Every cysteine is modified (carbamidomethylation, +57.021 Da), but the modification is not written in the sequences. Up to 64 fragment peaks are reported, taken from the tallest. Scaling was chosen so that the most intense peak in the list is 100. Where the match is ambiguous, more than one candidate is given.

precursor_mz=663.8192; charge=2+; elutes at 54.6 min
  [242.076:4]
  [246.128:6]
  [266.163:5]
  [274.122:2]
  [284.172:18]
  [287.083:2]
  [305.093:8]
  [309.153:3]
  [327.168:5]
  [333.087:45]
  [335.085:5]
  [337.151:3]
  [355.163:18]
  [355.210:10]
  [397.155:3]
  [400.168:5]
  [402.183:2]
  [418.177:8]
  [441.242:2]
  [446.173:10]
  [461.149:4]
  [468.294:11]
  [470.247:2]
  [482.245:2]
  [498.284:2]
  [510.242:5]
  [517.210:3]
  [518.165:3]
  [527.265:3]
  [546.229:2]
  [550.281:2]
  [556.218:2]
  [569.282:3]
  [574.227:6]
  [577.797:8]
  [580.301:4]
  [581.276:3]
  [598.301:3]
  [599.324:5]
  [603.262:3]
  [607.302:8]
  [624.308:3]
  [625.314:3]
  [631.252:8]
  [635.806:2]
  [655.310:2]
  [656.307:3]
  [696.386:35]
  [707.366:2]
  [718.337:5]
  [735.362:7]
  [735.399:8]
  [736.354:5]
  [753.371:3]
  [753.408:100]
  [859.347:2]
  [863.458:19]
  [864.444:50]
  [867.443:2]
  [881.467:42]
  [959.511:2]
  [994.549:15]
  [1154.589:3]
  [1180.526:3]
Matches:
  GDCIQGPMLAHK - high
PTMs: only the fixed ones
Formula: C55H91N17O17S2
Intensity explained: 72%
Backbone bonds with an ion: 9 of 11
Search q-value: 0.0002
Residues the ladder does not order: G1-D2, P7-M8
Marked peaks:
  [242.076:4] (n/a)
  [246.128:6] (int. CI-28)
  [266.163:5] (y2-18)
  [274.122:2] (int. CI)
  [284.172:18] (y2)
  [287.083:2] (n/a)
  [305.093:8] (a3)
  [309.153:3] (n/a)
  [327.168:5] (n/a)
  [333.087:45] (b3)
  [335.085:5] (n/a)
  [337.151:3] (n/a)
  [355.163:18] (n/a)
  [355.210:10] (y3)
  [397.155:3] (n/a)
  [400.168:5] (n/a)
  [402.183:2] (int. CIQ)
  [418.177:8] (a4)
  [441.242:2] (y8^2+)
  [446.173:10] (b4)
  [461.149:4] (n/a)
  [468.294:11] (y4)
  [470.247:2] (n/a)
  [482.245:2] (n/a)
  [498.284:2] (n/a)
  [510.242:5] (n/a)
  [517.210:3] (int. DCIQ)
  [518.165:3] (n/a)
  [527.265:3] (n/a)
  [546.229:2] (n/a)
  [550.281:2] (int. PMLAH)
  [556.218:2] (b5-18)
  [569.282:3] (y10-17^2+)
  [574.227:6] (b5)
  [577.797:8] (y10^2+)
  [580.301:4] (n/a)
  [581.276:3] (n/a)
  [598.301:3] (n/a)
  [599.324:5] (n/a)
  [603.262:3] (n/a)
  [607.302:8] (n/a)
  [624.308:3] (n/a)
  [625.314:3] (n/a)
  [631.252:8] (b6)
  [635.806:2] (n/a)
  [655.310:2] (parent-17^2+)
  [656.307:3] (n/a)
  [696.386:35] (y6)
  [707.366:2] (n/a)
  [718.337:5] (n/a)
  [735.362:7] (n/a)
  [735.399:8] (n/a)
  [736.354:5] (n/a)
  [753.371:3] (n/a)
  [753.408:100] (y7)
  [859.347:2] (b8)
  [863.458:19] (n/a)
  [864.444:50] (y8-17)
  [867.443:2] (n/a)
  [881.467:42] (y8)
  [959.511:2] (n/a)
  [994.549:15] (y9)
  [1154.589:3] (y10)
  [1180.526:3] (b11)

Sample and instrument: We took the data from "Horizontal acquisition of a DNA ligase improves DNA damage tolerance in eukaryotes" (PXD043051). Material from Adineta vaga was analysed. Recorded for this sample: material: whole animal soluble protein extract. Proteins were subjected to digestion with trypsin. For these measurements the instrument was timsTOF Pro.